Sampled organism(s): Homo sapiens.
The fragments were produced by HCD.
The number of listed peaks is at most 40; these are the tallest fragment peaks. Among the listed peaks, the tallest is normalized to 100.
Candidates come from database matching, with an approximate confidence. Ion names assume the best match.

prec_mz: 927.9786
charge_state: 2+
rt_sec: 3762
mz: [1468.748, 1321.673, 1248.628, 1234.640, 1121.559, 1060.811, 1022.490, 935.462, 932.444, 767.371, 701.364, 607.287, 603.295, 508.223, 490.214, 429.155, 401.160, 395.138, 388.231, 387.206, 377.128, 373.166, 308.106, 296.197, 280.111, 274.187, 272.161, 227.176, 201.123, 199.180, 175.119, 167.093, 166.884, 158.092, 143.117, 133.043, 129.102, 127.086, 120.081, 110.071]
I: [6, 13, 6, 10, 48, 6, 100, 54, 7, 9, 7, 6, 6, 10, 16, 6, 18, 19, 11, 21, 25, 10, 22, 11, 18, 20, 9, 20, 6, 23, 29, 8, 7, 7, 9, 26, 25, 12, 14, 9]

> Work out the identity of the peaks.
ion	m/z
y1 +R	175.119
y2 +V	274.187
y3 +N	388.231
y6 +SYE	767.371
y8 +PA	935.462
y9 +S	1022.490
y10 +V	1121.559
y11 +L	1234.640
y12 +S	1321.673
y13 +F	1468.748
b2 +LI	227.176
b3 +C(cam)	387.206
y1-NH3	158.092
b5-H2O	603.295
a2	199.180
int. SL	201.123
int. C(cam)F-CO	280.111
int. C(cam)F	308.106
int. C(cam)FS-H2O	377.128
int. C(cam)FS	395.138
int. IC(cam)FS	508.223
immonium F	120.081
immonium C(cam)	133.043

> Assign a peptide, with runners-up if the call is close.
LIC(cam)FSLVSPASYENVR
Probability correct: 0.99
Competing matches: none in contention

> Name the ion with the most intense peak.
You are looking at y9 at m/z 1022.490, which corresponds to the last 9 residues (SPASYENVR), charge 1+.